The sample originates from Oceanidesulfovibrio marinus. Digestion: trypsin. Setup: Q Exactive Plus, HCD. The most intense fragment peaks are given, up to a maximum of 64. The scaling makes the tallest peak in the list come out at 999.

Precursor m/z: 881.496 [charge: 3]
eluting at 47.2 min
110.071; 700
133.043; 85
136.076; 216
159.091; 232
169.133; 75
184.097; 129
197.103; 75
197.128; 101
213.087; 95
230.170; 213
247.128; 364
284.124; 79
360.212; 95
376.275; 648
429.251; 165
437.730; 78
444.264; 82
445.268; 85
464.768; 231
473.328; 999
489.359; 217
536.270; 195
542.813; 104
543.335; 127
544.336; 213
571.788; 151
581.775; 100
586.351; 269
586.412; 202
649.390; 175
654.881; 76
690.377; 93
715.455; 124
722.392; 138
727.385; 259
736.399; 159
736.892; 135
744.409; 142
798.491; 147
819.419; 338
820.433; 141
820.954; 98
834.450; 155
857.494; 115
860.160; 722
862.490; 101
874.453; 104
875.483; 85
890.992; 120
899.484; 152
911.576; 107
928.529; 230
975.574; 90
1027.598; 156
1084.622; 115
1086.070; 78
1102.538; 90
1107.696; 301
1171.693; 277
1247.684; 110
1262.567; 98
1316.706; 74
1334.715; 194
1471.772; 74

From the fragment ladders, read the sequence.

The precursor has m/z 881.496 and charge 3+, which gives a neutral mass of 2641.466 Da.

y ladder, starting at 19.018 for water plus a proton, read from the C-terminus:
y1 376.275: +357.257 = K(+229.16)
y2 473.328: +97.053 = P
y3 586.412: +113.084 = L/I
y4 715.455: +129.043 = E
y5 862.490: +147.035 = M(+15.99)
y6 975.574: +113.084 = L/I
y8 1171.693: +196.119 = a gap that may be P + V (this step gives no order)
Remaining mass between the last y ion and MH+: 1470.78 = residues left unassigned

Here is the b series, read from the N-terminus and starting from a proton (1.007):
b? 744.409: +743.402 = residues left unassigned
b? 857.494: +113.085 = L/I
b? 928.529: +71.035 = A
b? 1027.598: +99.069 = V
b? 1084.622: +57.024 = G
b? 1247.684: +163.062 = Y
b? 1334.715: +87.031 = S
b? 1471.772: +137.057 = H

Together the steps give <gap 743.402>LAVGYSH<gap 196.119>LM[Oxidation]ELPK[TMT6plex], with each open stretch written as its mass. L is written for L/I.

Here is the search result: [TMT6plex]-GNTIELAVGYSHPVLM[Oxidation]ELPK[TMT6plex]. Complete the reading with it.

743.402 Da is [TMT6plex]-GNTIE, whose residues add up to 743.402.
196.119 Da is PV, whose residues add up to 196.121.
Total: 2641.456 Da calculated, 2641.466 Da from the precursor.

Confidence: high
Fragment assignments: 376.275 [y(1)], 473.328 [y(2)], 586.412 [y(3)], 715.455 [y(4)], 862.490 [y(5)], 975.574 [y(6)], 1171.693 [y(8)], 586.351 [y(8)²⁺], 654.881 [y(9)²⁺], 744.409 [b(5)], 857.494 [b(6)], 928.529 [b(7)], 1027.598 [b(8)], 1084.622 [b(9)], 1247.684 [b(10)], 1334.715 [b(11)], 1471.772 [b(12)], 834.450 [b(14)²⁺], 890.992 [b(15)²⁺], 798.491 [y(5)-CH4SO], 911.576 [y(6)-CH4SO], 1107.696 [y(8)-CH4SO], 727.385 [b(5)-NH3], 1316.706 [b(11)-H2O], 860.160 [prec-CH4SO³⁺], 875.483 [prec-H2O³⁺], 169.133 [int. PV-CO], 197.128 [int. PV], 110.071 [H immonium], 136.076 [Y immonium], 230.170 [tag ion]